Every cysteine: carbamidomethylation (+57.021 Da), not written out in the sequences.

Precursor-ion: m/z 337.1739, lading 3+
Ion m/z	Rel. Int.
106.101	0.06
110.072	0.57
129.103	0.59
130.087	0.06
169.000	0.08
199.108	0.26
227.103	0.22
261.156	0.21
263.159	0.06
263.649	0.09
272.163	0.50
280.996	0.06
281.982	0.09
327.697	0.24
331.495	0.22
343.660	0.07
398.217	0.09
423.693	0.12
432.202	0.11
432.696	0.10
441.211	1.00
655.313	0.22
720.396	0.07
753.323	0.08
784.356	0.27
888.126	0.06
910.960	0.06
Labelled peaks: immonium H (110.072); y(1)-H2O (129.103); y(1)-NH3 (130.087); internal PE-CO (199.108); internal PE (227.103); y(2) (261.156); p-NH3+++ (331.495); y(3) (398.217); b(7)-NH3++ (423.693); b(7)++ (432.202); y(7)-NH3++ (432.696); y(7)++ (441.211); y(5) (655.313); y(6) (784.356)
Proposed peptides:
#1 KPEEQHNK [confident]
Molecular formula: C42H68N14O15; Error: +1.0 ppm; Source protein: AKT-interacting protein (AKTIP, Q9H8T0); Position in protein: 258-265; Species: Homo sapiens; Measured neutral mass: 1008.500 Da

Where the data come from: Organism(s): Homo sapiens. Experimental condition: material: cell line; strain: TOV112D. The digestion used trypsin. Fragmented using HCD.